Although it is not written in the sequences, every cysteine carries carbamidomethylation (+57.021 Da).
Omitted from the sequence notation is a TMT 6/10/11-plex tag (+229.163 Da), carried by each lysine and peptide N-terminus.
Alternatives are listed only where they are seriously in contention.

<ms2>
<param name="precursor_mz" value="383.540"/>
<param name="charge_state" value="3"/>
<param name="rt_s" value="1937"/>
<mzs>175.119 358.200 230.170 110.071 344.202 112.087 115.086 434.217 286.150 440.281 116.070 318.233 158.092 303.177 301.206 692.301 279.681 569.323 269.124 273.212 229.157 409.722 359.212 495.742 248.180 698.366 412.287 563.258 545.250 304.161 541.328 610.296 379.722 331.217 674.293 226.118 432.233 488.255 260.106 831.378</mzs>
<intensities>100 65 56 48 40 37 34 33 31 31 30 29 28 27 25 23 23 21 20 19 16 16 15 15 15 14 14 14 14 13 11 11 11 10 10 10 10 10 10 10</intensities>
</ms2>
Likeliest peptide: AREEMQR (confident, 99%)
Mods: only the fixed ones
Chemical formula: C43[13C]4H82N15[15N]O15S
Theoretical neutral mass: 1147.5971 Da
Backbone bonds with an ion: 6 of 6
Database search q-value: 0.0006
Organism: Homo sapiens
Order not shown by the fragments: none
Peaks accounted for: 112.087 (Imm-R-NH3); 158.092 (y1-NH3+); 175.119 (y1+); 229.157 (b2++); 230.170 (intact tag); 260.106 (int. MQ); 273.212 (a1+); 286.150 (y2-NH3+); 301.206 (b1+); 303.177 (y2+); 358.200 (b4++); 434.217 (y3+); 440.281 (b2-NH3+); 545.250 (y4-H2O+); 563.258 (y4+); 569.323 (b3-NH3+); 674.293 (y5-H2O+); 692.301 (y5+); 698.366 (b4-NH3+); 831.378 (y6-NH3+)

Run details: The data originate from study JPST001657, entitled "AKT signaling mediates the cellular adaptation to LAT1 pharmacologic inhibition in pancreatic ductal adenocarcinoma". The specimen is from Homo sapiens. Sample details: strain: MIA PaCa-2; material: cells. Enzyme: trypsin. MS/MS acquired on Q Exactive.